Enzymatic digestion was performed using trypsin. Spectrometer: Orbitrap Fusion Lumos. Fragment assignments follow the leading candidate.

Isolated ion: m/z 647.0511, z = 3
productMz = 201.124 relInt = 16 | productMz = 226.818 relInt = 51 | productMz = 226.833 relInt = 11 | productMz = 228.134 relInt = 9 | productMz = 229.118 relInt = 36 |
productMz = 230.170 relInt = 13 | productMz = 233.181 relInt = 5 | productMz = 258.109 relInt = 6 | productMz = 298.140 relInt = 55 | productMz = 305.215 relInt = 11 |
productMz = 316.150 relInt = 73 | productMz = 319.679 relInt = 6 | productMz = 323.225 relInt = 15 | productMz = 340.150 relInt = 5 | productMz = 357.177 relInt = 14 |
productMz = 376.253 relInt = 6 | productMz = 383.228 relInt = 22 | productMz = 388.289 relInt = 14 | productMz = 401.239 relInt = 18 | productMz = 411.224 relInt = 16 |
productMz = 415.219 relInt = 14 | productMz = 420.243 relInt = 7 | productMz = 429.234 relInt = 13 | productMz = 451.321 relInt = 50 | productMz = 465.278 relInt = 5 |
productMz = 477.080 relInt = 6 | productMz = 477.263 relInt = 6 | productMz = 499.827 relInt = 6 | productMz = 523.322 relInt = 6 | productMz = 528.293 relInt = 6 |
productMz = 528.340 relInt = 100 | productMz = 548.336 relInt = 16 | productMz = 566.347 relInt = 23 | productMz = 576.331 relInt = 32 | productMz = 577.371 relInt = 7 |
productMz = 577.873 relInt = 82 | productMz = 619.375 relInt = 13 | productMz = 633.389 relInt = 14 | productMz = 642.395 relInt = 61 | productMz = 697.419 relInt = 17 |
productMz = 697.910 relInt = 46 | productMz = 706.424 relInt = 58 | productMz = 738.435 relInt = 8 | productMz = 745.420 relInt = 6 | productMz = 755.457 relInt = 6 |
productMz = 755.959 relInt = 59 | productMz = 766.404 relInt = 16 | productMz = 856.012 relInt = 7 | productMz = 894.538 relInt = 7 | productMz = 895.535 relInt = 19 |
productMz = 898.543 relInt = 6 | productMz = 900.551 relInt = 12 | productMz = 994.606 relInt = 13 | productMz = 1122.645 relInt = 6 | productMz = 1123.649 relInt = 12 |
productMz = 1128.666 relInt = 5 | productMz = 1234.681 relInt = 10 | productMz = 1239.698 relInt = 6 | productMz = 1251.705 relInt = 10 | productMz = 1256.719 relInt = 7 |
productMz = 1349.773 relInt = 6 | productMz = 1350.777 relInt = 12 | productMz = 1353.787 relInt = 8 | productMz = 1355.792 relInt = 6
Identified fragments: 201.124 -> a2; 228.134 -> internal-VQ; 229.118 -> b2; 258.109 -> internal-QE; 298.140 -> b3-H2O; 305.215 -> tag ion; 316.150 -> b3; 357.177 -> internal-VQE; 401.239 -> a4; 411.224 -> b4-H2O; 415.219 -> internal-DSIV; 429.234 -> b4; 451.321 -> y1; 499.827 -> y3++; 528.340 -> y4++; 548.336 -> y2-H2O; 566.347 -> y2; 577.873 -> y5++; 633.389 -> y6-H2O++; 642.395 -> y6++; 697.419 -> y7-H2O++; 697.910 -> y7-NH3++; 706.424 -> y7++; 755.959 -> y8++; 856.012 -> y10++; 1355.792 -> b10-H2O
Proposed peptides:
1) LDSIVQEVGK[TMTpro]DK[TMTpro]	99%
PTMs: a TMTpro tag on K10 and a TMTpro tag on K12
Precursor mass error: +1.6 ppm
Species: Bdellovibrio bacteriovorus
Order taken from the database: L1-D2